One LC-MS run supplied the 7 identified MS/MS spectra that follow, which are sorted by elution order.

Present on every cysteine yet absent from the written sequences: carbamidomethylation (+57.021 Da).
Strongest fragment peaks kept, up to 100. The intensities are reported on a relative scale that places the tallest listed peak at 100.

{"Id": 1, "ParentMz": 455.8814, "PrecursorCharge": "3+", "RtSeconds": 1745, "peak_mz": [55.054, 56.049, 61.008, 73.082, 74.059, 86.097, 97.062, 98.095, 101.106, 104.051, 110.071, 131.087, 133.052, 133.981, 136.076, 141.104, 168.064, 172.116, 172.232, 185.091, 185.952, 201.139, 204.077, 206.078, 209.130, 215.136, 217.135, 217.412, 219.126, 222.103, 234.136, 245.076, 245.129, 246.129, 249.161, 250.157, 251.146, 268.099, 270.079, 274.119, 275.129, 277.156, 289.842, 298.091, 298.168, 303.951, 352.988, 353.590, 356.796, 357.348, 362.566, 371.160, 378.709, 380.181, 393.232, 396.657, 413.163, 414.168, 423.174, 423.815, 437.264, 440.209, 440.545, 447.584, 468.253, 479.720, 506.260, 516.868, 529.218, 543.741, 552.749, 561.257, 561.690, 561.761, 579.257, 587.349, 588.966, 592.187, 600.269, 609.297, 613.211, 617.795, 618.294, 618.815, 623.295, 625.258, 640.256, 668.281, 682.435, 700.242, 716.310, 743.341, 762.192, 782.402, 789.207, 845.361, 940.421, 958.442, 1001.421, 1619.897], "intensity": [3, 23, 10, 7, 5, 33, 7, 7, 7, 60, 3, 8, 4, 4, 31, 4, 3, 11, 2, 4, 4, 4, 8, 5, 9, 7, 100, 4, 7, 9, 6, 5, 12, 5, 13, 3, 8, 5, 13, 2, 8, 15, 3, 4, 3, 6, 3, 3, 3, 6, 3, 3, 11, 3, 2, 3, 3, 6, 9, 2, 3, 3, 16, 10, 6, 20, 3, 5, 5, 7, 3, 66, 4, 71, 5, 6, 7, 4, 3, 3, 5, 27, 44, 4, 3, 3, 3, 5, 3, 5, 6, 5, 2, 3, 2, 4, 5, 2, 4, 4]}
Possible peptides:
#1 MLYIEHCANSK 0.99
Identified fragments:
579.257  y5
716.310  y6
845.361  y7
423.174  y7(2+)
958.442  y8
479.720  y8(2+)
561.257  y9(2+)
617.795  y10(2+)
245.129  b2
940.421  y8-H2O
552.749  y9-NH3(2+)
609.297  y10-NH3(2+)
217.135  a2
86.097  Imm-L/I
101.106  Imm-K
104.051  Imm-M
110.071  Imm-H
136.076  Imm-Y
561.761  y9(2+) M+1

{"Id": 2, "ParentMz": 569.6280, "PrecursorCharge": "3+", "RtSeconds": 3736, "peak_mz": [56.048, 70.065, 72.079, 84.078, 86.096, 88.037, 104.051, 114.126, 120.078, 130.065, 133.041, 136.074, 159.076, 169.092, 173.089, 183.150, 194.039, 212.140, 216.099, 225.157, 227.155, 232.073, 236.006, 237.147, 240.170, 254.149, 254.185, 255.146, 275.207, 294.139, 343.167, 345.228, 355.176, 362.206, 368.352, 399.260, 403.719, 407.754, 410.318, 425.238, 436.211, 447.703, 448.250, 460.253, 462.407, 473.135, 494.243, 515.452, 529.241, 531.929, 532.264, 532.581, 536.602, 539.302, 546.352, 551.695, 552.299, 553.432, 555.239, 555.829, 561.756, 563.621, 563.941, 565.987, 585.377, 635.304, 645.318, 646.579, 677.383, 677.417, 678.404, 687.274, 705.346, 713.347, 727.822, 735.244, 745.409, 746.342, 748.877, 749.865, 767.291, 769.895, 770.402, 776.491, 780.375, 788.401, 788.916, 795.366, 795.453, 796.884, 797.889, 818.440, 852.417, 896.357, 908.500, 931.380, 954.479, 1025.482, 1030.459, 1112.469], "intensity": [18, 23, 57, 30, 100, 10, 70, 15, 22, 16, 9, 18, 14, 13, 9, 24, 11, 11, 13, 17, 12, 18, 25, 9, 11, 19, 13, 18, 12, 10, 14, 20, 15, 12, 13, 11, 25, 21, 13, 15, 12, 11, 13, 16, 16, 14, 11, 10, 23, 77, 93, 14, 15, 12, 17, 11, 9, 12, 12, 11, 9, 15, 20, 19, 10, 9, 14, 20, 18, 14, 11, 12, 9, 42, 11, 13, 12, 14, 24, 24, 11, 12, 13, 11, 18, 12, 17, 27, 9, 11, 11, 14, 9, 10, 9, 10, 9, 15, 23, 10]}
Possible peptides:
#1 LPSACVGDMVMATVKK 0.90
Identified fragments:
275.207  y2
546.352  y5
705.346  y13(2+)
748.877  y14(2+)
531.929  y15(3+)
529.241  b5
931.380  b9
1030.459  b10
788.401  y15-H2O(2+)
183.150  a2
563.621  precursor-H2O(3+)
563.941  precursor-NH3(3+)
70.065  Imm-P
72.079  Imm-V
86.096  Imm-L/I
88.037  Imm-D
104.051  Imm-M
133.041  Imm-C(cam)
532.264  y15(3+) M+1

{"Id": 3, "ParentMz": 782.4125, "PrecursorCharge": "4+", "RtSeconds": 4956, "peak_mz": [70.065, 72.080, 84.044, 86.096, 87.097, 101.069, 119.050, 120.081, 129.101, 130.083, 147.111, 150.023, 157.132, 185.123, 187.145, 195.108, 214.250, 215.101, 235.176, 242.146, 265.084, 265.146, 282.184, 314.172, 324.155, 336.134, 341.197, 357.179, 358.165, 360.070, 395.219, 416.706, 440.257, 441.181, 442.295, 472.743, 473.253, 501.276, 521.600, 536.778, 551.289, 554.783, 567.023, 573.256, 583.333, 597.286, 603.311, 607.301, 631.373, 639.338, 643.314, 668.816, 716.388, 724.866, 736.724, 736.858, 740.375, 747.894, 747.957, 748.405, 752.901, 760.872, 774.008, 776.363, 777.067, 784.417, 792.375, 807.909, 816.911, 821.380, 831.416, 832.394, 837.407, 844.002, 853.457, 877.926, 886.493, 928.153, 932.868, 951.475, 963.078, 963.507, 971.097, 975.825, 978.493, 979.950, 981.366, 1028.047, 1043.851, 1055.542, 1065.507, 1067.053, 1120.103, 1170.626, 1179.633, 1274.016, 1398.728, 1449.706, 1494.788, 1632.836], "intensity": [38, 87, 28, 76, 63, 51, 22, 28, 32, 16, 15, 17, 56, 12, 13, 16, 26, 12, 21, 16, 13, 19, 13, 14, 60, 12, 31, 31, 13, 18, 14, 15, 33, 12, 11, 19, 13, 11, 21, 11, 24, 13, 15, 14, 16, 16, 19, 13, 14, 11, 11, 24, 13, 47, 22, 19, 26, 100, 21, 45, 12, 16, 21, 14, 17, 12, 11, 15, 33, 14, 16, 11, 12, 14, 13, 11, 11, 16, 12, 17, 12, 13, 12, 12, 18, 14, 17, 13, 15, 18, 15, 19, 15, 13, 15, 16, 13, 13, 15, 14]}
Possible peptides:
#1 LAGDPNLHFVESPALAPPEVQIDLAEQQK 0.90
Identified fragments:
147.111  y1
603.311  y5
716.388  y6
831.416  y7
536.778  y9(2+)
1494.788  y13
747.894  y13(2+)
242.146  b3
357.179  b4
724.866  b14(2+)
1632.836  b16
816.911  b16(2+)
978.493  b19(2+)
1028.047  b20(2+)
129.101  y1-H2O
1055.542  y9-NH3
807.909  b16-H2O(2+)
157.132  a2
314.172  internal LAE
324.155  internal PPE
70.065  Imm-P
72.080  Imm-V
84.044  Imm-E-H2O
86.096  Imm-L/I
101.069  Imm-Q
120.081  Imm-F

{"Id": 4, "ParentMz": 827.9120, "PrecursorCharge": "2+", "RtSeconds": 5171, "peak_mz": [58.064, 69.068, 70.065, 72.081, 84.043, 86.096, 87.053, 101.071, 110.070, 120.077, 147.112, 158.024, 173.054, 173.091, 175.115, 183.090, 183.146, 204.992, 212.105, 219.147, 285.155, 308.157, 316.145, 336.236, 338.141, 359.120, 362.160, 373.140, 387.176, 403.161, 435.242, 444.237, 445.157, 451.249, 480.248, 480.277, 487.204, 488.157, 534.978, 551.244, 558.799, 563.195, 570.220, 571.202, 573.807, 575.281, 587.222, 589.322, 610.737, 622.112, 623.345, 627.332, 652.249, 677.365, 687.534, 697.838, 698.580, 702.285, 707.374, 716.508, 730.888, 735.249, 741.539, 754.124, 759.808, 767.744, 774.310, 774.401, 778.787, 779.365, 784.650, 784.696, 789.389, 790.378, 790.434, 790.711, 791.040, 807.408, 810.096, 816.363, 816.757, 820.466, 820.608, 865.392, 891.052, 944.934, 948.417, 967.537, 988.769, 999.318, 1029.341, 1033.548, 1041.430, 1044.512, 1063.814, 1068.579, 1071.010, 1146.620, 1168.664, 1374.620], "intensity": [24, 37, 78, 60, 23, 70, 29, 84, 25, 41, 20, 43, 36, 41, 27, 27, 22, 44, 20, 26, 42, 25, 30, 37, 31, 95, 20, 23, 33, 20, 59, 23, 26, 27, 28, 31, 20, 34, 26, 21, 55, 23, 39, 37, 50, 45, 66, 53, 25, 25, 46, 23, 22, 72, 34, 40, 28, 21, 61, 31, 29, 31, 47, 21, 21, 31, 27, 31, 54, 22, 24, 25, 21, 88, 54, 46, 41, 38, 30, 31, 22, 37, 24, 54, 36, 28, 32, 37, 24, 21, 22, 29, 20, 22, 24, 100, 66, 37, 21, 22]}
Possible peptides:
#1 DGADEVTFLNITGFR 0.99
Identified fragments:
175.115  y1
480.248  y4
707.374  y6
820.466  y7
967.537  y8
1068.579  y9
173.054  b2
359.120  b4
488.157  b5
587.222  b6
948.417  b9
697.838  y12-NH3(2+)
72.081  Imm-V
84.043  Imm-E-H2O
86.096  Imm-L/I
120.077  Imm-F

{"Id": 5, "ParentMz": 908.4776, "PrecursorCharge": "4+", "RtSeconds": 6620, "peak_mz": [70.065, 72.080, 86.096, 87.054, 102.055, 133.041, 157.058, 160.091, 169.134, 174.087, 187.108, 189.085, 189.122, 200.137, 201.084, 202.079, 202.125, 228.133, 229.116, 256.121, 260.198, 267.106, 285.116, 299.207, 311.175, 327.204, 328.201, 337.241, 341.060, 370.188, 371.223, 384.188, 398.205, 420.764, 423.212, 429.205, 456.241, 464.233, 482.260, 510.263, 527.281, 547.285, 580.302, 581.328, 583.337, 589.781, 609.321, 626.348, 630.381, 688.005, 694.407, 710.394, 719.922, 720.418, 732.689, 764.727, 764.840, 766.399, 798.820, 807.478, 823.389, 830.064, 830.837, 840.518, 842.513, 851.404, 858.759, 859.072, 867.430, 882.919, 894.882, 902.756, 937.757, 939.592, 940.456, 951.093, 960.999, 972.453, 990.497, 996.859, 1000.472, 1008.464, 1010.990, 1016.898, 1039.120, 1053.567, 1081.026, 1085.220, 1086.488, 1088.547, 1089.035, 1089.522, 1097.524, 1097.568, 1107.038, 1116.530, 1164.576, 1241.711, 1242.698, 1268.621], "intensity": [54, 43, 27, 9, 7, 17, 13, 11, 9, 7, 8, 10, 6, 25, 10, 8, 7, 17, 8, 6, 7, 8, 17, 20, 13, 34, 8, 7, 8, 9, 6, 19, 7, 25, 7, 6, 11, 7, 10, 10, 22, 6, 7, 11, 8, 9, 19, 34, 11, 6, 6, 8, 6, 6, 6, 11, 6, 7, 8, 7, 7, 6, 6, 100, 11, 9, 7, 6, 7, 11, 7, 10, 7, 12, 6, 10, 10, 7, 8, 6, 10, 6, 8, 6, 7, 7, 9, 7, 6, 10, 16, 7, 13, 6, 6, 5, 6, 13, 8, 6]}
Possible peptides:
#1 NLVEAVADNCPDAFIHIISNPVNSTVPIAAEVLK 0.90
Identified fragments:
260.198  y2
630.381  y6
840.518  y8
420.764  y8(2+)
939.592  y9
1241.711  y12
228.133  b2
327.204  b3
456.241  b4
527.281  b5
626.348  b6
1086.488  b10
940.456  b17(2+)
1097.524  b20(2+)
510.263  b5-NH3
609.321  b6-NH3
1088.547  b20-H2O(2+)
1089.035  b20-NH3(2+)
87.054  a1
200.137  a2
299.207  a3
189.085  internal ST
229.116  internal VE
398.205  internal SNPV
482.260  internal PIAAE
581.328  internal PIAAEV
70.065  Imm-P
72.080  Imm-V
86.096  Imm-L/I
102.055  Imm-E

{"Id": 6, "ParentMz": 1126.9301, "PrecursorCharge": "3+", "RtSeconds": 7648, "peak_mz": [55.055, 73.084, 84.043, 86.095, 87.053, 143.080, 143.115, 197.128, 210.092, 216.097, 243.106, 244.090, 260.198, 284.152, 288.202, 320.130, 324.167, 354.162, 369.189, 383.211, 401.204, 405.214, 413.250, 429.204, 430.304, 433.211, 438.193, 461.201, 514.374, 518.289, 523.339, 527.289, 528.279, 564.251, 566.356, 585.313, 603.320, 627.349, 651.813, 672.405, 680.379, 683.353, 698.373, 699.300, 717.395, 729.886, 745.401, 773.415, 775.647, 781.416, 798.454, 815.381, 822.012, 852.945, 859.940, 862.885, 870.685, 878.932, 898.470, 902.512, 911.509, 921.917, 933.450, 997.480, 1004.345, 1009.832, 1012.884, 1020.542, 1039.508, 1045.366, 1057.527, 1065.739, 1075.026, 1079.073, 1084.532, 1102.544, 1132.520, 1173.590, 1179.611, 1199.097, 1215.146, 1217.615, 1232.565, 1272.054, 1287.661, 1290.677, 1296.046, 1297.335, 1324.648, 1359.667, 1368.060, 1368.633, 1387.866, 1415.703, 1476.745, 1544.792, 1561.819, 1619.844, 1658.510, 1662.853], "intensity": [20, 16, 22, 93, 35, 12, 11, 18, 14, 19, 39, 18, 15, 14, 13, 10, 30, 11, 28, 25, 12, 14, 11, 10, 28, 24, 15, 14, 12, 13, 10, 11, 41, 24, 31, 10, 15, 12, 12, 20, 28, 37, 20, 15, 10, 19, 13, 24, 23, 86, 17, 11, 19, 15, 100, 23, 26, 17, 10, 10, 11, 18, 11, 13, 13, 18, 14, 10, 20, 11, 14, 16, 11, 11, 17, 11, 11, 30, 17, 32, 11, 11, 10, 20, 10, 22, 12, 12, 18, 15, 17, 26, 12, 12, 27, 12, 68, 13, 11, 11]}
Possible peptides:
#1 FDGILGLGFQEISVGNAVPVWYNMVNQGLLK 0.90
Identified fragments:
260.198  y2
430.304  y4
672.405  y6
902.512  y8
1179.611  y10
683.353  y11(2+)
1561.819  y13
781.416  y13(2+)
320.130  b3
433.211  b4
603.320  b6
773.415  b8
1290.677  b12
1544.792  y13-NH3
528.279  b5-H2O
585.313  b6-H2O
405.214  a4
383.211  internal PVW
86.095  Imm-L/I

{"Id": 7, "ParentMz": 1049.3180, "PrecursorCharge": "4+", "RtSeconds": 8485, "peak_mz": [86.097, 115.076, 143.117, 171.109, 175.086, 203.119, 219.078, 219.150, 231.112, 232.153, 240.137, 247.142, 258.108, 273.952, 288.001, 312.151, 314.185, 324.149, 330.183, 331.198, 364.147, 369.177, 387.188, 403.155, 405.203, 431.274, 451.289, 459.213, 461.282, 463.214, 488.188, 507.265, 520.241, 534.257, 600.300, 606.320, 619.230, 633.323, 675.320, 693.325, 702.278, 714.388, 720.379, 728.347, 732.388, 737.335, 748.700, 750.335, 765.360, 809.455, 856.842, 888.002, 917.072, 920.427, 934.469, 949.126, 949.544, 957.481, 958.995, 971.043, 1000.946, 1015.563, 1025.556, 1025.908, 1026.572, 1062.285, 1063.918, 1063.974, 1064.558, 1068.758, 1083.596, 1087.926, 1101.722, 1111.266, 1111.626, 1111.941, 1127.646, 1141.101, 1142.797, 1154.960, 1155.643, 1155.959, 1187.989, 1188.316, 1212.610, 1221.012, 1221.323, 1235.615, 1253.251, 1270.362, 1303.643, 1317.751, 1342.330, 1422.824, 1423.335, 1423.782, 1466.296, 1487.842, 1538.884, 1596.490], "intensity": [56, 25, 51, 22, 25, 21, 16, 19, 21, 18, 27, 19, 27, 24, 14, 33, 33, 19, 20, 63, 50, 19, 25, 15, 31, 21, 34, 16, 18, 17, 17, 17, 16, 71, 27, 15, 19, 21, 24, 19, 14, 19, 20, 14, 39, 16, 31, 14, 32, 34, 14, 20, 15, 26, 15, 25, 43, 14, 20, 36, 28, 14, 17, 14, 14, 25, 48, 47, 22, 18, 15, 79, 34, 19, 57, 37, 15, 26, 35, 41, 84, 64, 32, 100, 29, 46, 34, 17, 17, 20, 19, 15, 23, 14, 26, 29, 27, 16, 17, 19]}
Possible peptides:
#1 GISEFVVMAADTEPLEILLHLPLLAEDKNVPYVFVPSK 0.90
Identified fragments:
331.198  y3
1083.596  y19(2+)
1253.251  y22(2+)
1317.751  y23(2+)
1422.824  y25(2+)
1063.918  y28(3+)
1111.266  y30(3+)
1154.960  y31(3+)
1187.989  y32(3+)
1221.012  y33(3+)
387.188  b4
534.257  b5
633.323  b6
732.388  b7
934.469  b9
240.137  b3-H2O
369.177  b4-H2O
714.388  b7-H2O
143.117  a2
258.108  internal AAD
330.183  internal VVM
86.097  Imm-L/I
1188.316  y32(3+) M+1
1423.335  y25(2+) M+1

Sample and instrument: The sample was sourced from Morus alba. Sample details: material: suspension culture cells; extract: total protein, phenol extraction, tryptic digest; time: 48 h. The peptides result from digestion with trypsin. MS2 spectra: CID, acquired on 6550 iFunnel Q-TOF LC/MS.